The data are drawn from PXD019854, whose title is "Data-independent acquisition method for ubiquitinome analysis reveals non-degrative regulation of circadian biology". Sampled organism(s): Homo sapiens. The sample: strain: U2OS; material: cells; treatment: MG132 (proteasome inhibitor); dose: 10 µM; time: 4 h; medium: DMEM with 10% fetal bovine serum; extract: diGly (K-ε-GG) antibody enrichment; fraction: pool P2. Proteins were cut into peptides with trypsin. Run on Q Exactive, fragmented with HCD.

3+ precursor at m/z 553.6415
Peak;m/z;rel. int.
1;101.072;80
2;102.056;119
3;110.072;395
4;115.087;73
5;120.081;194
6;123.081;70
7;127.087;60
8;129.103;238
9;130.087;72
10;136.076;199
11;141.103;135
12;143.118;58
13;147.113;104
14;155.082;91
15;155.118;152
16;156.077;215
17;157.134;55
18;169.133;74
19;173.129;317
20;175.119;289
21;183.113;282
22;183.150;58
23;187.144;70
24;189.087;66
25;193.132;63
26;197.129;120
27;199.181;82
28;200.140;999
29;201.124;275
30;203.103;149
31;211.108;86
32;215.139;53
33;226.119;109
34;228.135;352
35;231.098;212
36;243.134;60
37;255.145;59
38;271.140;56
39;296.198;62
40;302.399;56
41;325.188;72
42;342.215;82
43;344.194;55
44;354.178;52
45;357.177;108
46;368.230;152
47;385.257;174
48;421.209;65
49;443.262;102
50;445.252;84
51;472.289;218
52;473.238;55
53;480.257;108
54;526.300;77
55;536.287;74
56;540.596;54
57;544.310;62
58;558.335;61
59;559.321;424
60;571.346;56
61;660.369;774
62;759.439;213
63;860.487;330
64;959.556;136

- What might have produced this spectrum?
  NLETK[GG]VTVTSSPIR (0.99)

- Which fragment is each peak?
  200.140 -> a2 | 660.369 -> y6 | 559.321 -> y5 | 228.135 -> b2 | 860.487 -> y8 | 173.129 -> internal-VT-CO | 175.119 -> y1 | 183.113 -> internal-VT-H2O | 201.124 -> internal-VT | 472.289 -> y4 | 759.439 -> y7 | 231.098 -> internal-ET | 385.257 -> y3 | 368.230 -> y3-NH3 | 203.103 -> internal-ET-CO | 959.556 -> y9 | 102.056 -> imm(E) | 357.177 -> b3 | 443.262 -> internal-TK[GG]V | 211.108 -> b2-NH3 | 342.215 -> internal-K[GG]V | 189.087 -> internal-TS | 193.132 -> y3++ | 544.310 -> internal-TK[GG]VT | 243.134 -> internal-LE | 344.194 -> internal-TK[GG] | 473.238 -> internal-ETK[GG] | 215.139 -> internal-LE-CO

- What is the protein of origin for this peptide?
  Golgin-45 (BLZF1, Q9H2G9), residues 5 to 18.

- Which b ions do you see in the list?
  b2 and b3.

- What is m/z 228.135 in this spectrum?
  Ion: b2. m/z: 228.135. Corresponds to the first 2 residues (NL), charge 1+.